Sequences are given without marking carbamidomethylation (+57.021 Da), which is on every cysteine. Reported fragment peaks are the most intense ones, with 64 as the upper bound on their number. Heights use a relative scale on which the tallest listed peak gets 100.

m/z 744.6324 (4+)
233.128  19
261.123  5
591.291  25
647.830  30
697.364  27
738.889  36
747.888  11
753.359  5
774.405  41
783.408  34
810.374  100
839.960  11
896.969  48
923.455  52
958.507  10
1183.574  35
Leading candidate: CRELVEHSIGLVTALNPYIGYENATR - probable, 90%
Modifications: only the fixed ones
Molecular formula: C130H207N37O41S
Monoisotopic mass: 2974.4971 Da
Precursor error: +1.1 ppm
Cleavages seen: 10 of 25
Source protein: Aspartate ammonia-lyase (aspA, Q88C45)
Location: 407-432
Order not shown by the fragments: C1-G10, P17-Y18, Y21-R26
Explained peaks: 233.128 = int(PY-CO), 261.123 = int(PY), 591.291 = b10^2, 647.830 = b11^2, 697.364 = b12^2, 738.889 = b13-H2O^2, 747.888 = b13^2, 753.359 = y6, 774.405 = b14-H2O^2, 783.408 = b14^2, 810.374 = y7, 839.960 = b15^2, 896.969 = b16^2, 923.455 = y8, 1183.574 = y10

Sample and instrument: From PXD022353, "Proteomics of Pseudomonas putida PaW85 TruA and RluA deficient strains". Biological source: Pseudomonas putida KT2440. Experimental condition: strain: PaW85 (KT2440 isogenic); material: whole cells; genotype: truA deletion; medium: M9 glucose + casamino acids; time: mid-log phase. Cleavage enzyme: trypsin. Instrument | LTQ Orbitrap XL.